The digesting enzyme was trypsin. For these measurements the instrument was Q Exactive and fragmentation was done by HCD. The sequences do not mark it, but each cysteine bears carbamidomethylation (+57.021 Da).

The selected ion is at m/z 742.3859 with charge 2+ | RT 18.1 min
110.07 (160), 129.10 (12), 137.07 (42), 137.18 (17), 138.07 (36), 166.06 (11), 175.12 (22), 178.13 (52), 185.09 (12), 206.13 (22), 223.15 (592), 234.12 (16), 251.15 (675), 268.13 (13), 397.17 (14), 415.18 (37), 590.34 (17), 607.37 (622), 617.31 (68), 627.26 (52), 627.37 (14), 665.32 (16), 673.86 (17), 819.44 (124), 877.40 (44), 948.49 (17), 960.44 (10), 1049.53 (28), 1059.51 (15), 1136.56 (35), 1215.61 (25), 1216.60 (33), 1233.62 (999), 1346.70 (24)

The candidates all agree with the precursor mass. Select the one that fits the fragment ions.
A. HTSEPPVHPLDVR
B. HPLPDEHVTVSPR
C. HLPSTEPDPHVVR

(C)
Match counts for b and y ions: 3 for A, 4 for B and 13 for C.

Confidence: 99%
Peaks accounted for:
175.12 → y1
607.37 → y5
819.44 → y7
948.49 → y8
1049.53 → y9
1136.56 → y10
1233.62 → y11
617.31 → y11^2
1346.70 → y12
673.86 → y12^2
251.15 → b2
665.32 → b6
877.40 → b8
590.34 → y5-17
1215.61 → y11-18
1216.60 → y11-17
223.15 → a2
185.09 → internal-PS
415.18 → internal-PSTE
627.26 → internal-PSTEPD
110.07 → imm H